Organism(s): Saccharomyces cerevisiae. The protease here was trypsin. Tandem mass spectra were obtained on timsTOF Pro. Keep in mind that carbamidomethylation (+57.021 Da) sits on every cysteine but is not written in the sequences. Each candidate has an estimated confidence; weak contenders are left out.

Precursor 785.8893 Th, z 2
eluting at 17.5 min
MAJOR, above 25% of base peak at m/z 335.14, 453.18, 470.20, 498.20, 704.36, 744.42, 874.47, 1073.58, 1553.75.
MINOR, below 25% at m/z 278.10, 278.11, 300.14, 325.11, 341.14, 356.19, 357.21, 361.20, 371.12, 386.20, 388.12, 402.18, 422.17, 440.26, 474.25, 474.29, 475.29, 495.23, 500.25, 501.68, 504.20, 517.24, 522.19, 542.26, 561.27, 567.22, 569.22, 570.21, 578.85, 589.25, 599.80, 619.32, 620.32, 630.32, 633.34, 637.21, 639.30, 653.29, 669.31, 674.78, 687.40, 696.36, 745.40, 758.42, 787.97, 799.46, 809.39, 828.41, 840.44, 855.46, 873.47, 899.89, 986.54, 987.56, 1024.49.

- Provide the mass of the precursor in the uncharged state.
  Neutral mass: 1569.764 Da; formula: (m/z − 1.00728) × 2.

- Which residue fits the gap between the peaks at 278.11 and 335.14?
  The two peaks differ by 57.03; this matches glycine (G), residue mass 57.02.

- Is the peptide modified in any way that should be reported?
  No, none.

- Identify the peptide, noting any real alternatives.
  * YNGYSIEGNVLDVK	confident

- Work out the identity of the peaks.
  y4 at 474.29, y6 at 687.40, y7 at 744.42, y8 at 873.47, y9 at 986.54, y10 at 1073.58, y13^2 at 704.36, b2 at 278.11, b3 at 335.14, b4 at 498.20, y8-18 at 855.46, b5-18 at 567.22, internal NGYS at 422.17

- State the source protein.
  Serine/arginine (SR)-type shuttling mRNA binding protein HRB1 (HRB1, P38922), residues 321 to 334.

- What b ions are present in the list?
  b2, b3 and b4.

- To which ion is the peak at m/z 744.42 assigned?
  For m/z 744.42, the assignment is y7: the last 7 residues (GNVLDVK), charge 1+.

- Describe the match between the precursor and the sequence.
  Calculation gives m/z 785.8910, hence an error of -2.2 ppm.